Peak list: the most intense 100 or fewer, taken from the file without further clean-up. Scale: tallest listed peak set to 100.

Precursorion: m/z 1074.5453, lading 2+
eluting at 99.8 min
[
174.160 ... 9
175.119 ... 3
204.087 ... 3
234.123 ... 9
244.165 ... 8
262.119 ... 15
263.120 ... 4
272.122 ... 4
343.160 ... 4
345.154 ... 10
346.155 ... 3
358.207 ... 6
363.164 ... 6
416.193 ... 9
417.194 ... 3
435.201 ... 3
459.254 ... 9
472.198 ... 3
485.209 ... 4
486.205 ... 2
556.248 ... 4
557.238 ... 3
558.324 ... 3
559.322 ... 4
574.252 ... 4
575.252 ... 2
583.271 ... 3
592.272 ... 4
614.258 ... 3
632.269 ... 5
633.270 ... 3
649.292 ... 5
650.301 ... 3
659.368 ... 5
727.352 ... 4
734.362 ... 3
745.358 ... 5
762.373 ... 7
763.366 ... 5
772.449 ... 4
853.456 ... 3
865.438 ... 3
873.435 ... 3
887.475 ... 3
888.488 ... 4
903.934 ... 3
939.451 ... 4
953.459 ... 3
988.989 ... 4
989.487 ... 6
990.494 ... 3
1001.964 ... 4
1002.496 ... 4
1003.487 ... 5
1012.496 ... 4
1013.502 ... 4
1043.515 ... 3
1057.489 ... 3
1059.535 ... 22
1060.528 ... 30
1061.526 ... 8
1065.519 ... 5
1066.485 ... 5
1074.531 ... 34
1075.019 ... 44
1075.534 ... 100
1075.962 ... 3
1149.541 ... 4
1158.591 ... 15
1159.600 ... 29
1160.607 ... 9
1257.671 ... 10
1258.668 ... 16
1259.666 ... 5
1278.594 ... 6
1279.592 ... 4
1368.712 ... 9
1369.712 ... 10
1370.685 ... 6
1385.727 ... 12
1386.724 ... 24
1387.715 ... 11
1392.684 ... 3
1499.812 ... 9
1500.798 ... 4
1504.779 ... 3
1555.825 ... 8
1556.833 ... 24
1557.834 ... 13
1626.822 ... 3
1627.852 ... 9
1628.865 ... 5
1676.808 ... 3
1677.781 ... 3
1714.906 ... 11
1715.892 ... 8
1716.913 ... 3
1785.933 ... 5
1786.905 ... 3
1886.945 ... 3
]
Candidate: NFTASAGIQ[Deamidated]VVGDDLTVTNPK - moderate or NFTASAGIQVVGDDLTVTNPK picked at isotope +1 - very weak
Peak identities for the first candidate:
234.12  a2
244.17  y2
262.12  b2
263.12  b2 iso1
272.12  VGD internal
345.15  b3-H2O
346.16  b3-H2O iso1
358.21  y3
363.16  b3
416.19  b4-H2O
417.19  b4-H2O iso1
459.25  y4
558.32  y5
574.25  b6-H2O
575.25  b6-H2O iso1
592.27  b6
632.27  b7-NH3
633.27  b7-NH3 iso1
649.29  b7
659.37  y6
745.36  b8-NH3
762.37  b8
772.45  y7
887.48  y8
1002.50  y9
1059.54  y10
1065.52  parent-H2O 2+
1158.59  y11
1257.67  y12
1368.71  y13-H2O
1369.71  y13-H2O iso1
1386.72  y13
1387.72  y13 iso1
1499.81  y14
1556.83  y15
1557.83  y15 iso1
1627.85  y16
1628.87  y16 iso1
1714.91  y17
1785.93  y18
1886.95  y19

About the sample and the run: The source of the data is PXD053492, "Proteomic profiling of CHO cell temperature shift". Sample from Cricetulus griseus. The sample: strain: CHO-K1 (monoclonal antibody producing); material: cells; medium: SFM-II; treatment: temperature shift to 31 °C. Cleavage enzyme: trypsin. MS2 spectra: HCD, acquired on Orbitrap Eclipse.